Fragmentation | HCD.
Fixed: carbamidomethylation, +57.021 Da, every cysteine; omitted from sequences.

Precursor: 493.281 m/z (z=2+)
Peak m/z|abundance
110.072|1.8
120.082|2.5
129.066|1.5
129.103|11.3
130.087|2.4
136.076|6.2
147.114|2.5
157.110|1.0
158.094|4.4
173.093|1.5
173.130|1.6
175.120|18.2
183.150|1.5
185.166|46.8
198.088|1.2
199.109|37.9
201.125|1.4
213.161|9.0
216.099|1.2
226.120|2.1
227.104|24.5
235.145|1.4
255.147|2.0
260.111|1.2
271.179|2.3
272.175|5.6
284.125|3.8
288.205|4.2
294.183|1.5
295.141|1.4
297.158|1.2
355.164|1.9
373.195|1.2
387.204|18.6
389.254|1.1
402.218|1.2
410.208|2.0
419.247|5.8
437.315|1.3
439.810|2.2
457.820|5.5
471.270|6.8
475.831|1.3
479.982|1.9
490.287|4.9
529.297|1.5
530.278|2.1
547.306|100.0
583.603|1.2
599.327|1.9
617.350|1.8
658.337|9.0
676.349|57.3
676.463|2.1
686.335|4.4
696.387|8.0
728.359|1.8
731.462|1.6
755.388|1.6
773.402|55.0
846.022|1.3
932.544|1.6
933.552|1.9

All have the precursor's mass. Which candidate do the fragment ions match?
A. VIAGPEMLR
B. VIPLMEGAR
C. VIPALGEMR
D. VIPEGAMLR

(D)
The counts of b and y ions that match are 6 for A, 5 for B, 5 for C and 9 for D.

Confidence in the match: 99%
Peak assignments: y1 (175.120), y2 (288.205), y3 (419.247), y4 (490.287), y5 (547.306), y6 (676.349), y7 (773.402), y7++ (387.204), b2 (213.161), y1-H2O (157.110), y1-NH3 (158.094), y2-NH3 (271.179), y3-NH3 (402.218), y5-NH3 (530.278), y6-H2O (658.337), y7-H2O (755.388), a2 (185.166), GA internal (129.066), PE-CO internal (199.109), PE internal (227.104), GAM internal (260.111), PEG internal (284.125), PEGA internal (355.164), GAML internal (373.195)